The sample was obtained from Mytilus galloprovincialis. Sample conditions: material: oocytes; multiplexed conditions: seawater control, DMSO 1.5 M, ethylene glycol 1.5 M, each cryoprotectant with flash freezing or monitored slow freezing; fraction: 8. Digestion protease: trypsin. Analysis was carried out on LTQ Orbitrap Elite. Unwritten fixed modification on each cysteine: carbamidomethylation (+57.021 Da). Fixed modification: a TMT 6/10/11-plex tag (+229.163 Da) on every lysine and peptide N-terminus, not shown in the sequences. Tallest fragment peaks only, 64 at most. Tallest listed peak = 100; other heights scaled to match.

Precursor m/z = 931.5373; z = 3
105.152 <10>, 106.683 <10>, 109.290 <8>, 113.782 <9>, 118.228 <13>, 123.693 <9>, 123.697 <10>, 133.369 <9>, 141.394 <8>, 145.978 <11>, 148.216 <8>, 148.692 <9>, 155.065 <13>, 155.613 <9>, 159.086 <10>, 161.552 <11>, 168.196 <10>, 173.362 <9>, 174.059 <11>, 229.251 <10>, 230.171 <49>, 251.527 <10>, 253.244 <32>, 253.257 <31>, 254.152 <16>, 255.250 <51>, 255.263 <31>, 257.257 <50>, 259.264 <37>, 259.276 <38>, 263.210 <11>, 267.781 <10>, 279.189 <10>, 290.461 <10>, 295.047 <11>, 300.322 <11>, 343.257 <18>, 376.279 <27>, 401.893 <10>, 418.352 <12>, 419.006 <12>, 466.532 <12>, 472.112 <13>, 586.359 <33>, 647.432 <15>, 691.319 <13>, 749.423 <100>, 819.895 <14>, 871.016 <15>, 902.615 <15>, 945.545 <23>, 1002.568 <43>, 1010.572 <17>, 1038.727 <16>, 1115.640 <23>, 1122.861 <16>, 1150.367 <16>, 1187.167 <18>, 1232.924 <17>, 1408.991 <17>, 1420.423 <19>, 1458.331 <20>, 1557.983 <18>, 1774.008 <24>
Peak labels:
230.171: tag ion
254.152: int PVG
343.257: b1
376.279: y1
586.359: b3
647.432: y4
749.423: b4
945.545: b6
1002.568: b7
1010.572: y7
1115.640: b8
1774.008: y15-NH3
ID: LWGYPVGILGNNGVLFSESALK
Confidence: fairly high, 90%
Theoretical neutral mass: 2791.5678 Da
Error: +8.0 ppm
Intensity explained: 32%
Bonds covered: 9 of 21
Source protein: 3-methylcrotonyl-CoA carboxylase beta subunit (MGAL_10B072787, A0A8B6H8P4)
Location: 75-96
Organism: Mytilus galloprovincialis
Observed mass: 2791.590 Da